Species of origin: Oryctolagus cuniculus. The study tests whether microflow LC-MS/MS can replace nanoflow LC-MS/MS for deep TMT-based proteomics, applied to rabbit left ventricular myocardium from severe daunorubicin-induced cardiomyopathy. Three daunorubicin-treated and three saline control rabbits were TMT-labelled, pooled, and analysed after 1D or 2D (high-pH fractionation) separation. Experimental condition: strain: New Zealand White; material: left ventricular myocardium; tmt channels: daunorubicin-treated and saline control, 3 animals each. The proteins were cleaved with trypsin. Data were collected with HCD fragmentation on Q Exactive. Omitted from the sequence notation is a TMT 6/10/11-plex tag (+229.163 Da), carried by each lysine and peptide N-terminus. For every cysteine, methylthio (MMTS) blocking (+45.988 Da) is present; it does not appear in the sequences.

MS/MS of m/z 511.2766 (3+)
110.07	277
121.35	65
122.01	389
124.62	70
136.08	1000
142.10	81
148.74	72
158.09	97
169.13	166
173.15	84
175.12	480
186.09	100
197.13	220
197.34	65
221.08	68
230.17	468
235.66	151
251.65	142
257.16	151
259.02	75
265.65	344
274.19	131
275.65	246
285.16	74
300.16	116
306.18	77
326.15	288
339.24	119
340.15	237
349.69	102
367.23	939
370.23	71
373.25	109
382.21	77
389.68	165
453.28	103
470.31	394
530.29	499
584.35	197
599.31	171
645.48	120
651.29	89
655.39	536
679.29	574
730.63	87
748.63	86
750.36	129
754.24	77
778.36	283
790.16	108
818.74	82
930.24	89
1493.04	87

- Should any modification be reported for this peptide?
  No, none to report.

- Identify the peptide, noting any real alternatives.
  HYCVVANPVVR, 99%

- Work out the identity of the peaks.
  175.12 [y1 +R], 274.19 [y2 +V], 373.25 [y3 +V], 470.31 [y4 +P], 235.66 [y4^2], 584.35 [y5 +N], 655.39 [y6 +A], 367.23 [b1 +H], 530.29 [b2 +Y], 265.65 [b2^2], 679.29 [b3 +C], 340.15 [b3^2], 778.36 [b4 +V], 389.68 [b4^2], 158.09 [y1-NH3], 257.16 [y2-NH3], 453.28 [y4-NH3], 339.24 [a1], 651.29 [a3], 750.36 [a4], 169.13 [int. PV-CO], 186.09 [int. AN], 197.13 [int. PV], 285.16 [int. VAN], 382.21 [int. VANP], 110.07 [imm(H)], 136.08 [imm(Y)], 230.17 [intact tag]

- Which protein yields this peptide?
  Major vault protein (MVP, G1SVM1), residues 57 to 67.